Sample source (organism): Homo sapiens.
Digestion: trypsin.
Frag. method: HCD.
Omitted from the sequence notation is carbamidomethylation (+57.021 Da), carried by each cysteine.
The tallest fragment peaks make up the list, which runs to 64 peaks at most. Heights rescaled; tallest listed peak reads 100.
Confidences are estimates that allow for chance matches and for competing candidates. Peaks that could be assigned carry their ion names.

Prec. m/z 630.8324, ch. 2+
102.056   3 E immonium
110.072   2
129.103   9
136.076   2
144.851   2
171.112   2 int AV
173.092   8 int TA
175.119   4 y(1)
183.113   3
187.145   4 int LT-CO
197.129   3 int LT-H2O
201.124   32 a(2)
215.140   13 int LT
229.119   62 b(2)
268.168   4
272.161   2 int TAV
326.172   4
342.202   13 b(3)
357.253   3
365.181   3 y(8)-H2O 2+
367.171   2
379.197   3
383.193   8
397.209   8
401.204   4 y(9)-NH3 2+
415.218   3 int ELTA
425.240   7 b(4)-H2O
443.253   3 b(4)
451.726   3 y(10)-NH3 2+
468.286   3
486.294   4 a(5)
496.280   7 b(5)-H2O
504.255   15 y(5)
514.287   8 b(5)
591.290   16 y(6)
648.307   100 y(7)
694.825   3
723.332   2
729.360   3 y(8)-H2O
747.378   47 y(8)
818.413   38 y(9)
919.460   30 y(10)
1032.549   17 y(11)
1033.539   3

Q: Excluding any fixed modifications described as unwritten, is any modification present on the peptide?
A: Nope.

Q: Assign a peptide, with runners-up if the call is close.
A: VELTAVGSGSNAR
Conf.: 99%
Runners-up: nothing close

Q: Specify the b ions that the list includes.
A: b2, b3, b4 and b5.

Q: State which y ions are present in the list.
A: y1, y5, y6, y7, y8, y9, y10 and y11.